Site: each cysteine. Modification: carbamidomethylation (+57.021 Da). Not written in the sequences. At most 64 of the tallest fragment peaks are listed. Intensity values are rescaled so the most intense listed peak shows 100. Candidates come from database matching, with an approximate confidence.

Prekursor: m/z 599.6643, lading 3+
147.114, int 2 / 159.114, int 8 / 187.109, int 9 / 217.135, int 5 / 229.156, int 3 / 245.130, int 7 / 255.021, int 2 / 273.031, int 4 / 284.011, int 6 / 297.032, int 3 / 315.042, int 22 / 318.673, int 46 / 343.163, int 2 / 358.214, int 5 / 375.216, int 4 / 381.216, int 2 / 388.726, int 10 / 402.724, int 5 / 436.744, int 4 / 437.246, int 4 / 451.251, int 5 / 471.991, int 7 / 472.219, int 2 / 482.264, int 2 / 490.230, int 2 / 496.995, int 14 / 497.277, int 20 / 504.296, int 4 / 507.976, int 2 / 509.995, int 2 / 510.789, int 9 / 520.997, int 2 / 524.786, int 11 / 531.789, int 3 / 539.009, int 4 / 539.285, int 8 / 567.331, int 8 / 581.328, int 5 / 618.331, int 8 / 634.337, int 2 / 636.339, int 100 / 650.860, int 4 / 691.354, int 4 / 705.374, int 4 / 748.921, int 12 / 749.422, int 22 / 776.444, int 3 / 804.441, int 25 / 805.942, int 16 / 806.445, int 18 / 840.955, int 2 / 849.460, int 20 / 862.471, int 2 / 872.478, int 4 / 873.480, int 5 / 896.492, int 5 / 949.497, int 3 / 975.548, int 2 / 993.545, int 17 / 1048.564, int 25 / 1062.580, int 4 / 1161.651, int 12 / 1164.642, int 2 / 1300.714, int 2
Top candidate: VSNPVHGLPFLPGTSFK (prob. 99%)
Modified residues: none; Chemical formula: C85H129N21O22; Matched intensity: 76%; Bond coverage: 14 of 16; Protein: EF-hand domain-containing protein 1 (EFHC1, Q5JVL4); Residues: 2-18; Species: Homo sapiens; Stretches of unproven order: P4-V5, S15-F16
Fragment ions: y6 = 636.339, y6^2+ = 318.673, b8 = 804.441, b10 = 1048.564, y7 = 749.422, y16^2+ = 849.460, b5 = 497.277, y15^2+ iso1 = 806.445, y9 = 993.545, y15^2+ = 805.942, y14^2+ = 748.921, b11 = 1161.651, b10^2+ = 524.786, b2 = 187.109, y6-H2O = 618.331, a2 = 159.114, y5 = 539.285, int(PF) = 245.130, b9^2+ = 451.251, b11^2+ = 581.328, int(LPF) = 358.214, int(PF-CO) = 217.135, b8^2+ = 402.724, y8 = 896.492, y12^2+ = 650.860, y7^2+ = 375.216, int(PVHGL) = 504.296, b7 = 691.354, a8 = 776.444, y4 = 482.264, y1 = 147.114, y3 = 381.216, y12 = 1300.714, b6 = 634.337, int(PGTS) = 343.163, int(PGTSF) = 490.230

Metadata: This sample is of Homo sapiens origin. Digest: trypsin. Ions fragmented via HCD.